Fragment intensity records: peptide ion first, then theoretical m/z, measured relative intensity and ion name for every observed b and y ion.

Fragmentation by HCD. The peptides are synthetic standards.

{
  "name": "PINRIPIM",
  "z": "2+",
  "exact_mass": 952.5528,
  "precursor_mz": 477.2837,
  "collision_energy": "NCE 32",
  "mass": [150.058,211.144,241.148,297.690,346.216,360.195,402.758,481.288,594.372,743.423,804.509,856.507],
  "ab": [26.00,35.01,18.99,60.01,81.01,15.00,9.00,56.01,81.01,100.00,24.00,66.02],
  "ann": ["y1","b2","b4²⁺","b5²⁺","b6²⁺","y3","b7²⁺","b4","b5","y6","b7","y7"]
}

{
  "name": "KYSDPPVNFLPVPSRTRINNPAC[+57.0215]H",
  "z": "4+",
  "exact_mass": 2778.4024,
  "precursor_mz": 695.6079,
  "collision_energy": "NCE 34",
  "mass": [156.077,292.166,296.142,316.107,344.669,379.198,394.203,451.224,484.197,494.225,524.759,540.279,577.974,581.301,591.277,652.355,688.330,711.855,730.385,761.389,762.736,787.398,798.429,809.915,866.457,875.452,901.441,939.991,978.029,997.013,1046.547,1048.510,1095.073,1143.600,1161.594],
  "ab": [58.98,5.00,1.00,4.00,6.00,3.00,1.00,4.00,5.00,25.00,8.00,8.00,2.00,1.00,11.00,1.00,1.00,7.00,3.00,3.00,42.99,9.00,2.00,100.00,15.00,2.00,14.00,8.00,3.00,15.00,7.00,8.00,10.00,5.00,1.00],
  "ann": ["y1","b2","b5²⁺","y2","b6²⁺","b3","b7²⁺","b8²⁺","y4","b4","b9²⁺","y14³⁺","y15³⁺","b10²⁺","b5","b17³⁺","b6","y12²⁺","y19³⁺","y13²⁺","y20³⁺","b7","b21³⁺","y14²⁺","y15²⁺","b23³⁺","b8","y16²⁺","b17²⁺","y17²⁺","y18²⁺","b9","y19²⁺","y20²⁺","b10"]
}

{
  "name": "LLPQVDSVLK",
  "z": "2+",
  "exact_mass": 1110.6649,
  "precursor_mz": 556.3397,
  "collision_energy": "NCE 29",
  "mass": [147.113,227.175,260.197,443.256,446.297,499.798,561.324,660.393,788.451,885.504],
  "ab": [4.00,7.00,2.00,100.00,2.00,2.00,2.00,9.00,6.00,30.00],
  "ann": ["y1","b2","y2","y8²⁺","y4","y9²⁺","y5","y6","y7","y8"]
}

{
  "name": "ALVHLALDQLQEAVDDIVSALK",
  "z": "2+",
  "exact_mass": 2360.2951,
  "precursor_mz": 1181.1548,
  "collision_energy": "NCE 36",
  "mass": [147.113,185.128,260.197,284.197,331.234,418.266,421.256,517.334,534.340,601.848,605.377,630.419,666.370,701.888,718.461,745.445,833.488,860.472,959.541,961.547,1030.578,1074.631,1159.620,1202.689,1331.732,1402.769,1501.837,1643.849,1731.891,1827.970],
  "ab": [22.00,21.00,23.00,7.00,16.00,46.00,100.00,25.00,62.01,6.00,54.00,15.00,13.00,6.00,21.00,12.00,27.00,12.00,6.00,34.01,12.00,25.00,6.00,10.00,10.00,8.00,2.00,3.00,3.00,2.00],
  "ann": ["y1","b2","y2","b3","y3","y4","b4","y5","b5","b11²⁺","b6","y6","b12²⁺","b13²⁺","b7","y7","b8","y8","y9","b9","y10","b10","y11","b11","b12","b13","b14","y15","b16","y17"]
}